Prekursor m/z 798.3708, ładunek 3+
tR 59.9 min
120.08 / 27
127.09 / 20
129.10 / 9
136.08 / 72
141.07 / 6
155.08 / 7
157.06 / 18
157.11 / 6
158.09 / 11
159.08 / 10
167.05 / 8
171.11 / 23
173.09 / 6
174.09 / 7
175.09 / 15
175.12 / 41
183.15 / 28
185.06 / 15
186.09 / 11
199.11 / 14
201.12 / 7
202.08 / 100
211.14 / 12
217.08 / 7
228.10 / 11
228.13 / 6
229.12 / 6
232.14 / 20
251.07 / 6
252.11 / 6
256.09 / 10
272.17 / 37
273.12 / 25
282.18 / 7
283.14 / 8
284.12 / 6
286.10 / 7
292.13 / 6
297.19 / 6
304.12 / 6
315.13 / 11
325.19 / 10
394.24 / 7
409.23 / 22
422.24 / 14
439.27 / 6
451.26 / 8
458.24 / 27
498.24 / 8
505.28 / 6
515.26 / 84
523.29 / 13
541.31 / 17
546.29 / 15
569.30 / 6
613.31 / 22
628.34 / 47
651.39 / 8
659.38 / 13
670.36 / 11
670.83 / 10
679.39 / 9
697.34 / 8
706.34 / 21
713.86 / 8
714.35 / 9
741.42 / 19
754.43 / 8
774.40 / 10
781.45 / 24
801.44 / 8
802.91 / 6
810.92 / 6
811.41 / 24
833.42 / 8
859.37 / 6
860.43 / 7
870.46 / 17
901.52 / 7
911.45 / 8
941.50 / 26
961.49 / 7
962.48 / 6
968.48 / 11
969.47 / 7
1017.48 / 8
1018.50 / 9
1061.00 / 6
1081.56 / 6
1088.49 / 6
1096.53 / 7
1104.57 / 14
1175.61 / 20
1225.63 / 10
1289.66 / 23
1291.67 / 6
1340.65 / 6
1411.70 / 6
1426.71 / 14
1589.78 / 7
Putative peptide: SNASSEVEYHNAYAELLGPEGR
Probability correct: 99%
Modifications: none; Molecular formula: C102H153N29O38; Theoretical neutral mass: 2392.0931 Da; Precursor mass error: -1.1 ppm; Share of listed intensity explained: 53%; Cleavages seen: 16 of 21; Neutral mass: 2392.091 Da; Residues whose order the peaks leave open: S1-N2, S5-E8, P19-E20
Peaks accounted for: int(GP-CO) = 127.09, imm. Y = 136.08, int(AS-H2O) = 141.07, int(GP) = 155.08, y1-H2O+ = 157.11, y1-NH3+ = 158.09, int(AS) = 159.08, int(LG) = 171.11, a2+ = 174.09, y1+ = 175.12, b2-NH3+ = 185.06, int(NA) = 186.09, int(EV-CO) = 201.12, b2+ = 202.08, int(SE) = 217.08, int(EV) = 229.12, y2+ = 232.14, int(HN) = 252.11, b3-NH3+ = 256.09, b3+ = 273.12, int(GPE) = 284.12, int(SSE-H2O) = 286.10, int(SSE) = 304.12, y4+ = 458.24, y5-NH3+ = 498.24, y5+ = 515.26, y6+ = 628.34, y13++ = 713.86, y7+ = 741.42, y8+ = 870.46, y9+ = 941.50, y18++ = 1017.48, y19++ = 1061.00, y20++ = 1096.53, y10+ = 1104.57, y11+ = 1175.61, y12+ = 1289.66, y13+ = 1426.71, y14+ = 1589.78

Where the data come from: Cleavage enzyme: trypsin.